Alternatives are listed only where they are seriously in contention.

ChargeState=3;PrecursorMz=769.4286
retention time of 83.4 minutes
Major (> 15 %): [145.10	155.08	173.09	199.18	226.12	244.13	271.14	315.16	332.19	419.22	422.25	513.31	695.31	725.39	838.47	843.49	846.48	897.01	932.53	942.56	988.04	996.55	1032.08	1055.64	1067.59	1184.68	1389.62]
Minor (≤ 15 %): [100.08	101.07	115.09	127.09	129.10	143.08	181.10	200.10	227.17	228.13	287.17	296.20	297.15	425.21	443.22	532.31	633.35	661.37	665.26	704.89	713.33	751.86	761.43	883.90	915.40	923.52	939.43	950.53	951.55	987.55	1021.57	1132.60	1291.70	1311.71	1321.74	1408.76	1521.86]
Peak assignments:
101.07	immonium Q
115.09	int(AA-CO)
129.10	y1-H2O
143.08	int(AA)
145.10	a2
155.08	b2-H2O
173.09	b2
199.18	int(IL-CO)
200.10	int(AQ)
226.12	b3-H2O
227.17	int(IL)
244.13	b3
271.14	int(AAQ)
287.17	a4
297.15	b4-H2O
315.16	b4
332.19	y3
419.22	y4
422.25	y8 2+
425.21	b5-H2O
443.22	b5
532.31	y5
633.35	y6
661.37	y12 2+
704.89	y13 2+
761.43	y14 2+
843.49	y8
846.48	y16 2+
897.01	y17 2+
923.52	y18-H2O 2+
932.53	y18 2+
942.56	y9
987.55	y19-H2O 2+
988.04	b20 2+
996.55	y19 2+
1032.08	y20 2+
1055.64	y10
1067.59	y21 2+
1184.68	y11
1321.74	y12
1408.76	y13
1521.86	y14
Leading candidate: ATAAQATGILSHEIVPLTISGQK
Estimated confidence: very high
Modifications: none
Theoretical neutral mass: 2305.2642 Da
Mass error: -0.1 ppm
Intensity explained: 79%
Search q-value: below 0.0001
Precursor neutral mass: 2305.264 Da
Order not fixed by the main ion series: A1-T2, G8-I9, P16-L17, G21-K23

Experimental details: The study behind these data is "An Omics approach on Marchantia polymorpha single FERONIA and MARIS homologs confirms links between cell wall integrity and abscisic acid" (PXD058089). Origin (species): Marchantia polymorpha. Conditions of this sample: run type: fraction series; material: thallus with rhizoids; pooled conditions: Tak-1, Tak-2, Mpfer-1, Mpmri-1; extract: strong cation exchange fractionation; fraction: SCX fraction 8. Digestion: trypsin. Acquisition: HCD on Q Exactive Plus.